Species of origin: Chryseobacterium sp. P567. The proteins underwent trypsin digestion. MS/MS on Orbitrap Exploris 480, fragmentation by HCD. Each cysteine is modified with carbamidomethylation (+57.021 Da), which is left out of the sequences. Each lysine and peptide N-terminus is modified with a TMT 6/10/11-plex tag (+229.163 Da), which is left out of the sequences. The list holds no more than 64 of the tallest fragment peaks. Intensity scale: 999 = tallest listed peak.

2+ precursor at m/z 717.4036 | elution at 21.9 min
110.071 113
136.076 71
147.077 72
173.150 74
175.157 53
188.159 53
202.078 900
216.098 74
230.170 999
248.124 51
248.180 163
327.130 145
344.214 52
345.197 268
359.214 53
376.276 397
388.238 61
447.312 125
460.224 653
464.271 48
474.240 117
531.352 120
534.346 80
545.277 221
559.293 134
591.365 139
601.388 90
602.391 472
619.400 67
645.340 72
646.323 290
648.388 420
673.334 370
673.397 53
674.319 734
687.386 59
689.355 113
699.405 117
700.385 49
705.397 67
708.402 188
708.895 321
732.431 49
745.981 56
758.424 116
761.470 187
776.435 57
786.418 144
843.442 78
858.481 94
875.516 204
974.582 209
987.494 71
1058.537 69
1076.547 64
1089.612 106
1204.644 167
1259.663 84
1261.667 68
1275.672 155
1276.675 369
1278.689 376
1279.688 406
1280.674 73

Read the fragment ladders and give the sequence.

The 2+ precursor at m/z 717.4036 corresponds to a neutral mass of 1432.793 Da.

y series, reading in from the C-terminus, initial value water plus a proton (19.018):
y1 376.276: +357.258 = K(+229.16)
y2 447.312: +71.036 = A
y3 534.346: +87.034 = S
y4 591.365: +57.019 = G
y5 648.388: +57.023 = G
y6 761.470: +113.082 = L/I
y7 875.516: +114.046 = N
y8 974.582: +99.066 = V
y9 1089.612: +115.030 = D
MH+ exceeds the last y ion by 344.19, corresponding to D with the terminal +229.16

Take a proton (1.007) as the start and read the b series from the N-terminus:
b1 345.197: +344.190 = D with the terminal +229.16
b2 460.224: +115.027 = D
b3 559.293: +99.069 = V
b4 673.334: +114.041 = N
b5 786.418: +113.084 = L/I
b6 843.442: +57.024 = G
b8 987.494: +144.052 = perhaps G + S (order unknown)
b9 1058.537: +71.043 = A
Step from the final b ion to the whole peptide (MH+ - H2O): 357.25 = K(+229.16)

The assignment is DDVNLGGSAK, and calculation gives its mass as 1432.793 Da. Caveat: nothing in these steps tells L from I.

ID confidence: secure
Annotated peaks:
  216.098 GSA internal
  230.170 cleaved tag
  345.197 b1
  376.276 y1
  447.312 y2
  460.224 b2
  534.346 y3
  559.293 b3
  591.365 y4
  645.340 a4
  648.388 y5
  673.334 b4
  708.402 parent-H2O^2+
  708.895 parent-NH3^2+
  758.424 a5
  761.470 y6
  786.418 b5
  843.442 b6
  858.481 y7-NH3
  875.516 y7
  974.582 y8
  987.494 b8
  1058.537 b9
  1089.612 y9